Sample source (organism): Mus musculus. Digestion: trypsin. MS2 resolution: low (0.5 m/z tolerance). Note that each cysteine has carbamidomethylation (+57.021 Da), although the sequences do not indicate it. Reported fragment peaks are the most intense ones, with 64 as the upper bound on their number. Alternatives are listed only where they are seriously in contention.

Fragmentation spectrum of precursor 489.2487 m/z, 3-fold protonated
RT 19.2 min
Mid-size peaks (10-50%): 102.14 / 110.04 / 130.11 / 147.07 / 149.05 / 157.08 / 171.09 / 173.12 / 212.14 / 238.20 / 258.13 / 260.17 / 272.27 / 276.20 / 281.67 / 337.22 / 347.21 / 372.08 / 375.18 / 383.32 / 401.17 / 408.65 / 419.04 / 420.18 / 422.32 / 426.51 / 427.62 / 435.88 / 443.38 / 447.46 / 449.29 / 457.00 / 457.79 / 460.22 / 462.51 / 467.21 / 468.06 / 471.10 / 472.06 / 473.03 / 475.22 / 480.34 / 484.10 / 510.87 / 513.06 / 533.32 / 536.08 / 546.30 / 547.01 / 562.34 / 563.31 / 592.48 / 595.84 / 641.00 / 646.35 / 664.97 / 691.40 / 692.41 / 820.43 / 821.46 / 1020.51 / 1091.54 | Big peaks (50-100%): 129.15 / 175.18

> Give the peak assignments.
y1 +R 175.18, y3 +GD 347.21, y4 +K 475.22, y4++ 238.20, y5 +S 562.34, y5++ 281.67, y6 +E 691.40, y7 +E 820.43, y8++ +L 467.21, y9 +S 1020.51, y9++ 510.87, y10 +A 1091.54, y10++ 546.30, y11++ +V 595.84, b2 +M[Oxidation]K 276.20, b3 +V 375.18, b5 +AS 533.32, b2-H2O 258.13, b6 or b12++ 646.35, y5 M+1 563.31, y6 M+1 692.41, y7 M+1 821.46

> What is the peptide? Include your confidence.
M[Oxidation]KVASLEESKGDR - very high

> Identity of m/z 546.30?
The peak at m/z 546.30 belongs to y10++, i.e. the last 10 residues (ASLEESKGDR), charge 2+.

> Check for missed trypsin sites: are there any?
The enzyme failed to cut after K2 and K10, giving a count of 2.

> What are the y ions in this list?
y1, y3, y4, y5, y6, y7, y8, y9, y10 and y11.

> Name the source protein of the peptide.
Cytoskeleton-associated protein 4 (Ckap4, Q8BMK4), residues 250 to 262.